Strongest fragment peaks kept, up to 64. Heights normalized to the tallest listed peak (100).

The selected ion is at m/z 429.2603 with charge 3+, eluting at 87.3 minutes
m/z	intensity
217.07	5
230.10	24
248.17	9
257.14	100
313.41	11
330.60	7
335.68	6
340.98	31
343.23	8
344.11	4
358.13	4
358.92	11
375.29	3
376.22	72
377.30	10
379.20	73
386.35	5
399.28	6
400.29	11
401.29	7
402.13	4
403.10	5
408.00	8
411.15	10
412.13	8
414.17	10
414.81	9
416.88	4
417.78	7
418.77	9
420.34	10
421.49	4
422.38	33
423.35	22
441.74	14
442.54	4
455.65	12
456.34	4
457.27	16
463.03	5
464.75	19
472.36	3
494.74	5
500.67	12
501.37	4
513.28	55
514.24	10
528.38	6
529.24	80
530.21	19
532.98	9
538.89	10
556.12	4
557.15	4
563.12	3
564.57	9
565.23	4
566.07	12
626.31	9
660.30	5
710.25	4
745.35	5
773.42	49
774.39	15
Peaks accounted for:
376.22 → y1
513.28 → y2
257.14 → y2++
660.30 → y3
379.20 → y4++
472.36 → y6++
343.23 → b1
400.29 → b2
529.24 → b3
626.31 → b4
773.42 → b5
455.65 → b6++
501.37 → a3
377.30 → y1 13C
514.24 → y2 13C
530.21 → b3 13C
774.39 → b5 13C
Shortlist:
  (tmt)-LGEPFHK(tmt), confident
Mods: a TMT 6/10/11-plex tag on the N-terminus and a TMT 6/10/11-plex tag on K7 | Formula: C55[13C]8H98N12[15N]2O14 | Calculated monoisotopic mass: 1284.7596 Da | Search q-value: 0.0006 | Protein's organism: Mus musculus | Order not fixed by the main ion series: none

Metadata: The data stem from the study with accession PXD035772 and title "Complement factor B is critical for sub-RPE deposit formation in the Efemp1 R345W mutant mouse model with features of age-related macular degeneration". The material is from Mus musculus. Digestion of the proteins employed trypsin. The fragmentation method was CID, and the measurements were made on Orbitrap Fusion Lumos. Fragments were measured at unit resolution, so match them within 0.5 m/z.